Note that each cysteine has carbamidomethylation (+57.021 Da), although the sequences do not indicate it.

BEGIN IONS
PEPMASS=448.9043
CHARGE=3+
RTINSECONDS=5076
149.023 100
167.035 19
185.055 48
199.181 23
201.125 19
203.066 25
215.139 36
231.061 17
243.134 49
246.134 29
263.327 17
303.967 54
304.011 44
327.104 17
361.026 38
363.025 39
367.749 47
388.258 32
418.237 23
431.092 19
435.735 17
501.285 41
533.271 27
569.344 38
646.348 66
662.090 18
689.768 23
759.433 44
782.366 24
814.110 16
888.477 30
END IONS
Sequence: DDILEILDDRK 99%
Modified residues: none
Elemental formula: C57H97N15O22
Theoretical neutral mass: 1343.6933 Da
Error: -1.6 ppm
Share of listed intensity explained: 28%
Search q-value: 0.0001
Measured neutral mass: 1343.691 Da
Labelled peaks:
* 203.066 = a2
* 231.061 = b2
* 418.237 = y3
* 435.735 = y7-18^2+
* 501.285 = y8^2+
* 533.271 = y4
* 646.348 = y5
* 759.433 = y6
* 888.477 = y7

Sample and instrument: The sample material stems from Bos taurus. Recorded for this sample: material: hypothalamic arcuate nucleus. Proteins were subjected to digestion with trypsin. Which instrument and fragmentation? Q Exactive HF and HCD.